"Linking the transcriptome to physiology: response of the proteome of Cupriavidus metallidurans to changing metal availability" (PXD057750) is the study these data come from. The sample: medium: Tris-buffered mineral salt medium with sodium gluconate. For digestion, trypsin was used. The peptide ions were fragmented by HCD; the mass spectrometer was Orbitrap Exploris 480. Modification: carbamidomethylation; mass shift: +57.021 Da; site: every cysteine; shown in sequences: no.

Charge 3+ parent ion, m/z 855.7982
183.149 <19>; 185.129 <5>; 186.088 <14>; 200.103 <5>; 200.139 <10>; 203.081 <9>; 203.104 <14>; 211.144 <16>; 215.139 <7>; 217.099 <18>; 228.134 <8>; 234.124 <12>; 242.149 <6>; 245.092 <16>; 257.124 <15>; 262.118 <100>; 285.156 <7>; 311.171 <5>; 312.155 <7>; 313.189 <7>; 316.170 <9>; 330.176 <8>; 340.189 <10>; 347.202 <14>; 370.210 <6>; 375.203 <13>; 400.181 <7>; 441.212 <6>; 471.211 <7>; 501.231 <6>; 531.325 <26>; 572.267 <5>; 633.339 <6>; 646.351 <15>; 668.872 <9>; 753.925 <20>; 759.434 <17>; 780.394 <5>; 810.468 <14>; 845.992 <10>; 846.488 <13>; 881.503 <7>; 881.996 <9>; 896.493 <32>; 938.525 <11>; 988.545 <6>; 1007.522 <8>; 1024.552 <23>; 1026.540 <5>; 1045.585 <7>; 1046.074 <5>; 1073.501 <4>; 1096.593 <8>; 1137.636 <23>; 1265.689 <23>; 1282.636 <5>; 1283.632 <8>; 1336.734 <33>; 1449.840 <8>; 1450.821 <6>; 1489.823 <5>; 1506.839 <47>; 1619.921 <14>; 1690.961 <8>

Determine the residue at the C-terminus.
Arginine, symbol R.

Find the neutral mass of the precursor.
Applying (m/z − 1.00728) × 3 yields 2564.373 Da.

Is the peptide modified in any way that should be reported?
No, there is none to report.

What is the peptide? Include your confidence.
- FNLTDVNAAIGLAQLQHLDAITAR (prob. 0.99)

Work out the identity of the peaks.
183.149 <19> ?; 185.129 <5> AI internal; 186.088 <14> NA internal; 200.103 <5> AQ internal; 200.139 <10> NL-CO internal; 203.081 <9> ?; 203.104 <14> ?; 211.144 <16> ?; 215.139 <7> LT internal; 217.099 <18> ?; 228.134 <8> NL internal; 234.124 <12> a_2; 242.149 <6> QL internal; 245.092 <16> b_2-NH3; 257.124 <15> NAA internal; 262.118 <100> b_2; 285.156 <7> VNA internal; 311.171 <5> ?; 312.155 <7> ?; 313.189 <7> LAQ internal; 316.170 <9> ?; 330.176 <8> y_3-NH3; 340.189 <10> ?; 347.202 <14> y_3; 370.210 <6> QLQ internal; 375.203 <13> b_3; 400.181 <7> DVNA internal; 441.212 <6> ?; 471.211 <7> ?; 501.231 <6> ?; 531.325 <26> y_5; 572.267 <5> ?; 633.339 <6> ?; 646.351 <15> y_6; 668.872 <9> y_12++; 753.925 <20> y_14++; 759.434 <17> y_7; 780.394 <5> ?; 810.468 <14> y_15++; 845.992 <10> y_16++; 846.488 <13> y_16++ isotope; 881.503 <7> y_17++; 881.996 <9> ?; 896.493 <32> y_8; 938.525 <11> y_18++; 988.545 <6> ?; 1007.522 <8> y_9-NH3; 1024.552 <23> y_9; 1026.540 <5> ?; 1045.585 <7> ?; 1046.074 <5> ?; 1073.501 <4> ?; 1096.593 <8> ?; 1137.636 <23> y_10; 1265.689 <23> y_11; 1282.636 <5> ?; 1283.632 <8> ?; 1336.734 <33> y_12; 1449.840 <8> ?; 1450.821 <6> ?; 1489.823 <5> y_14-NH3; 1506.839 <47> y_14; 1619.921 <14> y_15; 1690.961 <8> y_16

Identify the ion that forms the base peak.
At m/z 262.118 the ion is b_2, which denotes the first 2 residues (FN), charge 1+.